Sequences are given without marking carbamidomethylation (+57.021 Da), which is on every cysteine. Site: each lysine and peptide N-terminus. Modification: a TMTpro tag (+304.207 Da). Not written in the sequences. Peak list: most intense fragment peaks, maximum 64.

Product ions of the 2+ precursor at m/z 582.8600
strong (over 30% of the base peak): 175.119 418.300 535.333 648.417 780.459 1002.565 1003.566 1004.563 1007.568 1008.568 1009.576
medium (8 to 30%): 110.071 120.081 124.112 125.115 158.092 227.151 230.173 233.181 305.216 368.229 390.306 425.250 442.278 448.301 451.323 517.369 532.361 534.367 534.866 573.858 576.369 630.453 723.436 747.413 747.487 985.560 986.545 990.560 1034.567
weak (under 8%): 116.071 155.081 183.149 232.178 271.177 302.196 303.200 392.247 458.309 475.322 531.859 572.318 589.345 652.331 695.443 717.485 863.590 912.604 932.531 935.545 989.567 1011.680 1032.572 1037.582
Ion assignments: [(175.12, "y(1) +R"), (442.28, "y(4) +GPL"), (589.35, "y(5) +F"), (747.41, "y(7) +GT"), (418.30, "b(1) +L"), (475.32, "b(2) +G"), (576.37, "b(3) +T"), (723.44, "b(4) +F"), (780.46, "b(5) +G"), (158.09, "y(1)-17"), (271.18, "y(2)-17"), (368.23, "y(3)-17"), (425.25, "y(4)-17"), (572.32, "y(5)-17"), (390.31, "a(1)"), (695.44, "a(4)"), (573.86, "precursor-18^2"), (120.08, "imm(F)"), (305.22, "intact tag")]
Candidate sequences:
1. LGTFGPLR - 99%
Calculated mass: 1163.6987 Da
Precursor error: +5.8 ppm
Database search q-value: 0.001
From protein: Rho family-interacting cell polarization regulator 1 (RIPOR1, Q6ZS17)
Protein positions: 917-924
Organism: Homo sapiens

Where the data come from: The sample under study is from Homo sapiens. Cell lysis in 8 M urea/EPPS, reduction (TCEP), alkylation (iodoacetamide), chloroform-methanol precipitation, Lys-C/trypsin digestion, TMTpro/TMTproD labelling with bridge channel, pooling, Sep-Pak desalting; Orbitrap Exploris 480 / Eclipse LC-MS/MS. The sample: material: cells. Protease for the digest: trypsin. Peptides were fragmented with HCD.